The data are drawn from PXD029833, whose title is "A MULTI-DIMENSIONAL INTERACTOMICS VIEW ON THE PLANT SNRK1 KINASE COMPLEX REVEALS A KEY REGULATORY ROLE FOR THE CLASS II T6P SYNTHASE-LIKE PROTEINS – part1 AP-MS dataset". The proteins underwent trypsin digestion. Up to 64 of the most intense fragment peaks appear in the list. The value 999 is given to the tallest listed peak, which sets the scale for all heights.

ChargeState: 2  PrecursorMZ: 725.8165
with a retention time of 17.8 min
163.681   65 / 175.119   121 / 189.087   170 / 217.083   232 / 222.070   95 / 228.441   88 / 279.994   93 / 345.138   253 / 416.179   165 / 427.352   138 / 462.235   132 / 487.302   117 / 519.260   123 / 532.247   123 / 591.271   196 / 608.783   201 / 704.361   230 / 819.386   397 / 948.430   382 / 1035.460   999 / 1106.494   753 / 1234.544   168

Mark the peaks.
175.119,y1 +R
462.235,y4 +TAD
591.271,y5 +E
704.361,y6 +L
819.386,y7 +D
948.430,y8 +E
1035.460,y9 +S
1106.494,y10 +A
1234.544,y11 +Q
217.083,b2 +SE
345.138,b3 +Q
416.179,b4 +A
608.783,y11-H2O(2+)
189.087,a2

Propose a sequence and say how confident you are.
1. SEQASEDLETADR | 99%

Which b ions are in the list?
b2, b3 and b4.